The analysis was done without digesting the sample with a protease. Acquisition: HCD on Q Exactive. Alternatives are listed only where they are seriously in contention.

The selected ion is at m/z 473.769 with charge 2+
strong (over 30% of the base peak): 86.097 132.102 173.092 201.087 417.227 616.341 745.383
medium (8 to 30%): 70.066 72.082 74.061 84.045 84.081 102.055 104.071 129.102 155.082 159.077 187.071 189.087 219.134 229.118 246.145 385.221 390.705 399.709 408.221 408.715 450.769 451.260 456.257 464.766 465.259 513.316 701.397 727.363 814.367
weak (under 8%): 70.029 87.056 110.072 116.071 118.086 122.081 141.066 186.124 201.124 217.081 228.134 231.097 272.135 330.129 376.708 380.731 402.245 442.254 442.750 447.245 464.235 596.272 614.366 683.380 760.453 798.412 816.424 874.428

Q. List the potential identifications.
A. {"RDLKTSNL": "99%"}

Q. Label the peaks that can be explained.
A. imm. L/I 86.097 | y_1 132.102 | precursor-NH3++ 465.259 | b_7-NH3++ 399.709 | imm. K-NH3 84.081 | precursor-H2O++ 464.766 | b_4 513.316 | imm. T 74.061 | b_7++ 408.221 | y_2 246.145 | b_6 701.397 | b_3 385.221 | y_2-NH3 229.118 | b_6-H2O 683.380 | y_2-H2O 228.134 | b_7-NH3 798.412 | b_2 272.135 | b_5 614.366 | imm. N 87.056

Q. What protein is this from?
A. Cyclin-dependent kinase 11A (CDK11A, Q9UQ88), residues 549 to 556 (not unique: other genes encoding it, 1).

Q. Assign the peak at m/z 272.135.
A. The ion observed at m/z 272.135 is b_2. It represents the first 2 residues (RD), charge 1+.